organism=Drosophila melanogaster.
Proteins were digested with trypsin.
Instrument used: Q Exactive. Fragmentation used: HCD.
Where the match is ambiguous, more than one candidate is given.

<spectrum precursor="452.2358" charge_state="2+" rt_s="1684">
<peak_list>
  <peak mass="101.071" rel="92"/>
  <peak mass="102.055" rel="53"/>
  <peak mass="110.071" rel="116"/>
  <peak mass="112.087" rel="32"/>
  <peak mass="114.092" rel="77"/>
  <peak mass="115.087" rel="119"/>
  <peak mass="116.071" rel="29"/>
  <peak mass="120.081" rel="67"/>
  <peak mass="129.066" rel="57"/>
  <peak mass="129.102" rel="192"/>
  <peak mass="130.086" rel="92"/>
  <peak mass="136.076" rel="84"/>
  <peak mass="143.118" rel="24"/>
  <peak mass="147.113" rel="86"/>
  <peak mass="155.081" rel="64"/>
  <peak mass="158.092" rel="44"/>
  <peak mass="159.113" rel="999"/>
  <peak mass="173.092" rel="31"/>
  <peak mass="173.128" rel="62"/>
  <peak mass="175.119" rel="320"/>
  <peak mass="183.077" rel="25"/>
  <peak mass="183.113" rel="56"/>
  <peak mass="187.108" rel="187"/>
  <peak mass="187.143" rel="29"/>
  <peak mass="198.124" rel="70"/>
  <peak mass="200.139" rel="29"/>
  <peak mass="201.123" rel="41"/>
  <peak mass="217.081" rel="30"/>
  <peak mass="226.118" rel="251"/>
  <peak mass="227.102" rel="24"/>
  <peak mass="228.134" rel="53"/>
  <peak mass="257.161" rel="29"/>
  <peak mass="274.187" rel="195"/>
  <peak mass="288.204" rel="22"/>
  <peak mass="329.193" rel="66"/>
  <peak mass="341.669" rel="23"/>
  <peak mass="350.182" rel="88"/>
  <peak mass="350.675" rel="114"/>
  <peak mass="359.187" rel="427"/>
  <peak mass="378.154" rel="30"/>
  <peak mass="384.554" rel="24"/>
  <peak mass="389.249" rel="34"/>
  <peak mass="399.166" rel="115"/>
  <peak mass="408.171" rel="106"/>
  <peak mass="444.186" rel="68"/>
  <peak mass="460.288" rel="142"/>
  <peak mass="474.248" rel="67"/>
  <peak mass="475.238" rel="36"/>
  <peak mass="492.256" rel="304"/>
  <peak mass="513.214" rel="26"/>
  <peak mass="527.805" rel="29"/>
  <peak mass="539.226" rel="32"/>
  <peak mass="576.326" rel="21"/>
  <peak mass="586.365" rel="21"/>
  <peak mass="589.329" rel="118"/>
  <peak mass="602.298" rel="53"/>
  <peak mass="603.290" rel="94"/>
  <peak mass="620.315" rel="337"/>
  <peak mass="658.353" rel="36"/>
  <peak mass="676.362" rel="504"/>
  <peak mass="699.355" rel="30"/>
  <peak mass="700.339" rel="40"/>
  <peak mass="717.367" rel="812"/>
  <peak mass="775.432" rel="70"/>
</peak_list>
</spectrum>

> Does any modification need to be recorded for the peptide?
Yes. Present: dioxidation on W5.

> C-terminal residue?
Arginine [R].

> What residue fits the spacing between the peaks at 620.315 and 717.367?
Spacing 97.052 -> proline (P), residue mass 97.053.

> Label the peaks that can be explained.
{"175.119": "y1", "274.187": "y2", "492.256": "y3", "620.315": "y4", "717.367": "y5", "359.187": "y5²⁺", "187.108": "b2", "158.092": "y1-NH3", "257.161": "y2-NH3", "474.248": "y3-H2O", "603.290": "y4-NH3", "700.339": "y5-NH3", "350.675": "y5-NH3²⁺", "159.113": "a2", "198.124": "int. PQ-CO", "226.118": "int. PQ", "444.186": "int. PQW[+31.9898]", "101.071": "immonium Q", "112.087": "immonium R-NH3"}

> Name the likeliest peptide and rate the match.
SVPQW[+31.9898]VR - probable, 90%

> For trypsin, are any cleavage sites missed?
Missed cleavages: none.

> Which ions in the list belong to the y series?
y1, y2, y3, y4 and y5.